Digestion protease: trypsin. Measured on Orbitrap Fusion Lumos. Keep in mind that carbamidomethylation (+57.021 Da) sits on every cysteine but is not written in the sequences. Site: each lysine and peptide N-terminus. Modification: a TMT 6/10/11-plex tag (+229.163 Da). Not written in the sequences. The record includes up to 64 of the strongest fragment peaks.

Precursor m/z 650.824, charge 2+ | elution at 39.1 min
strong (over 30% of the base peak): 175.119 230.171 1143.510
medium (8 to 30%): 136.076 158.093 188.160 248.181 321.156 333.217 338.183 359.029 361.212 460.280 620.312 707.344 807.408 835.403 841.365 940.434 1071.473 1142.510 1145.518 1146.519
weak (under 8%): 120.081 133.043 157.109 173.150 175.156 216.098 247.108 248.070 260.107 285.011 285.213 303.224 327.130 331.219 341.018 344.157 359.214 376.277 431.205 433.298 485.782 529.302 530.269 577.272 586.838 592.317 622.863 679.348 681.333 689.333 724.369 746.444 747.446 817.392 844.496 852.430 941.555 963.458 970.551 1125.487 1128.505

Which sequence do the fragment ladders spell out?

Taking the precursor at m/z 650.824 with its charge of 2+, we get a neutral mass of 1299.633 Da.

Reading from the C-terminal end, the y series starts at water plus a proton (19.018):
y1 175.119: +156.101 = R
y2 338.183: +163.064 = Y
y? 681.333: +343.150 = a stretch that the mass alone does not identify
y? 841.365: +160.032 = C(+57.02)
y? 940.434: +99.069 = V
Subtracting the last y ion from MH+: 360.21 = M with the terminal +229.16

b ions in order from the N-terminus, measured from a proton (1.007):
b1 361.212: +360.205 = M with the terminal +229.16
b2 460.280: +99.068 = V
b3 620.312: +160.032 = C(+57.02)
b4 707.344: +87.032 = S
b5 835.403: +128.059 = Q
b6 963.458: +128.055 = Q
MH+ - H2O - last b ion: 319.17 = a gap that may be R + Y (this step gives no order)

This spectrum was matched to MVCSQQYR, which has a computed mass of 1299.627 Da.

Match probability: 99%
Peaks accounted for: 133.043 = immonium C(cam) | 136.076 = immonium Y | 157.109 = y1-H2O | 158.093 = y1-NH3 | 175.119 = y1 | 230.171 = intact tag | 321.156 = y2-NH3 | 333.217 = a1 | 338.183 = y2 | 344.157 = int SQQ | 361.212 = b1 | 460.280 = b2 | 577.272 = y4-NH3 | 592.317 = a3 | 620.312 = b3 | 679.348 = a4 | 681.333 = y5 | 689.333 = b4-H2O | 707.344 = b4 | 807.408 = a5 | 817.392 = b5-H2O | 835.403 = b5 | 841.365 = y6 | 940.434 = y7 | 963.458 = b6